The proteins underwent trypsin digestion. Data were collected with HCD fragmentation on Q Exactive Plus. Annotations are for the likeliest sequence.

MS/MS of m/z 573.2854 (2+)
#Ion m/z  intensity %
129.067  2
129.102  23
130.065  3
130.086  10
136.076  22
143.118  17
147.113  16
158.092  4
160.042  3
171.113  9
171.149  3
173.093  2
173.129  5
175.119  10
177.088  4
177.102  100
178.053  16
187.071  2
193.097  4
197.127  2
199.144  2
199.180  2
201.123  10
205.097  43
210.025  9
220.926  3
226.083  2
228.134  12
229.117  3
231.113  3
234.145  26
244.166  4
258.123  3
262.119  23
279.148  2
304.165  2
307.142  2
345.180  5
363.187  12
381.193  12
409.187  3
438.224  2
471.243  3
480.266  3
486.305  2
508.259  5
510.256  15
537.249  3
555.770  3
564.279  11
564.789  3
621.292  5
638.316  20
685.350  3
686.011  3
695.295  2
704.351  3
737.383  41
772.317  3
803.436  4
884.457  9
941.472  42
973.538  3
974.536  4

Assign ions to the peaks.
129.102 y1-H2O+; 130.086 y1-NH3+; 147.113 y1+; 177.102 a2+; 205.097 b2+; 228.134 int(VQ); 234.145 y2+; 262.119 b3+; 304.165 int(GFV); 345.180 y3-H2O+; 363.187 y3+; 381.193 a4+; 409.187 b4+; 471.243 y8++; 508.259 b5+; 510.256 y4+; 564.279 p-H2O++; 621.292 y5-NH3+; 638.316 y5+; 737.383 y6+; 884.457 y7+; 941.472 y8+

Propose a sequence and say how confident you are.
GFGFVQFESK (almost certain, 99%)

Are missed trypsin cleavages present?
No missed sites.

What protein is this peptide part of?
RRM domain-containing protein (DDB_G0275027, Q86I71), residues 46 to 55.